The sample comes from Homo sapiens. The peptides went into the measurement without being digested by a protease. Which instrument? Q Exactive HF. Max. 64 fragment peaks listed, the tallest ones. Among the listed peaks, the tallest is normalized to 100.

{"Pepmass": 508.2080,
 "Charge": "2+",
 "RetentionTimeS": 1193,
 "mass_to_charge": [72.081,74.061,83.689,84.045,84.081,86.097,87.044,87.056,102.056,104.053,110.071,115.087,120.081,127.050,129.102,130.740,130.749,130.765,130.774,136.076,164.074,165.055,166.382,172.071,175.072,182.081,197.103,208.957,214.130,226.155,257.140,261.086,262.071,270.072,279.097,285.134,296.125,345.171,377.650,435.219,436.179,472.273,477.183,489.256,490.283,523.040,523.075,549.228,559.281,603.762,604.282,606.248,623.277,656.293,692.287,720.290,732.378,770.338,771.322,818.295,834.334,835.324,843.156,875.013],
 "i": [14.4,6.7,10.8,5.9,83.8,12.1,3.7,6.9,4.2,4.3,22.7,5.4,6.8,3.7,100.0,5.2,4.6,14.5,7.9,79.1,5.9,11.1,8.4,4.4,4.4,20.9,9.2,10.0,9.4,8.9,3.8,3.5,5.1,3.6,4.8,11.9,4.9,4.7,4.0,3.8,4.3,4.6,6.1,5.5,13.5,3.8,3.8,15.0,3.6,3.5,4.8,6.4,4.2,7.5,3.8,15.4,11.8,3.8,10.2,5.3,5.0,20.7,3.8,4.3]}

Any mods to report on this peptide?
Yes: oxidation on M5.

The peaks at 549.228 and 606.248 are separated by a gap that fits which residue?
The gap is 57.020, which matches glycine (G), residue mass 57.021.

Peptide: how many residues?
Number of residues: 9.

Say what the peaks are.
87.06 is immonium N, 104.05 is immonium M, 136.08 is immonium Y, 182.08 is y_1, 197.10 is b_2-NH3, 214.13 is b_2, 279.10 is y_2-NH3, 296.13 is y_2, 345.17 is b_3, 549.23 is b_5, 606.25 is b_6, 656.29 is b_7-CH4SO, 720.29 is b_7, 770.34 is b_8-CH4SO, 834.33 is b_8

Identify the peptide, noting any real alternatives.
GRMGM[+15.9949]GNNY
Reliability: highly likely
Other contenders: GRM[+15.9949]GMGNNY (less likely)
The peaks do not settle the modification site.

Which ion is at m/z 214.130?
m/z 214.130 is b_2: the first 2 residues (GR), charge 1+.

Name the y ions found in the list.
y1 and y2.

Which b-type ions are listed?
b2, b3, b5, b6, b7 and b8.

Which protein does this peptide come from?
Heterogeneous nuclear ribonucleoprotein H3 (HNRNPH3, P31942), residues 300 to 308.